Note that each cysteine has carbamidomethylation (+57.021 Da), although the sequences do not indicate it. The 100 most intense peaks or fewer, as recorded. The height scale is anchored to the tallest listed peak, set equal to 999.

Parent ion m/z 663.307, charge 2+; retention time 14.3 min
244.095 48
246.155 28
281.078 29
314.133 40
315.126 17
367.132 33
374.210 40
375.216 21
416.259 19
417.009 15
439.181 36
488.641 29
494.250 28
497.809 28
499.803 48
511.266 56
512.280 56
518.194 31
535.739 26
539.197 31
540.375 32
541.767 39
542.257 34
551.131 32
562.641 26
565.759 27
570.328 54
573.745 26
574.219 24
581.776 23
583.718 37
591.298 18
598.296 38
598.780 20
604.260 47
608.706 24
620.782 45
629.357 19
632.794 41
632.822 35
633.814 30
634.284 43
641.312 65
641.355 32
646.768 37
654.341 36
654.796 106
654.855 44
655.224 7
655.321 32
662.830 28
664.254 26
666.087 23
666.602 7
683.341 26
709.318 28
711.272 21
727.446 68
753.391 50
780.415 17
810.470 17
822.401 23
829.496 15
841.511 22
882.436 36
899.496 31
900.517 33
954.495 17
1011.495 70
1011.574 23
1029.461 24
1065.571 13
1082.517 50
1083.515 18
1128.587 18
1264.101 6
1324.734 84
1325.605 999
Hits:
* NEAEELEHQAR (near certain, 99%)
PTMs: none
Molecular formula: C53H84N18O22
Matched intensity: 46%
Bond coverage: 7 of 10
Protein's organism: Caulobacter vibrioides
Observed mass: 1324.599 Da
Order not shown by the fragments: N1-E2, L6-E7, A10-R11
Annotated peaks:
m/z 244.095: b2
m/z 246.155: y2
m/z 315.126: b3
m/z 374.210: y3
m/z 375.216: y3+i
m/z 494.250: y4-17
m/z 511.266: y4
m/z 541.767: y9^2
m/z 654.796: parent-17^2
m/z 753.391: y6
m/z 882.436: y7
m/z 1011.495: y8
m/z 1082.517: y9
m/z 1083.515: y9+i
m/z 1325.605: parent

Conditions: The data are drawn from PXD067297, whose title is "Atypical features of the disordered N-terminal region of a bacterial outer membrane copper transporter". The sample was taken from Caulobacter vibrioides NA1000. Recorded for this sample: strain: NA1000; medium: PYE. enzyme=trypsin. The data come from timsTOF Pro.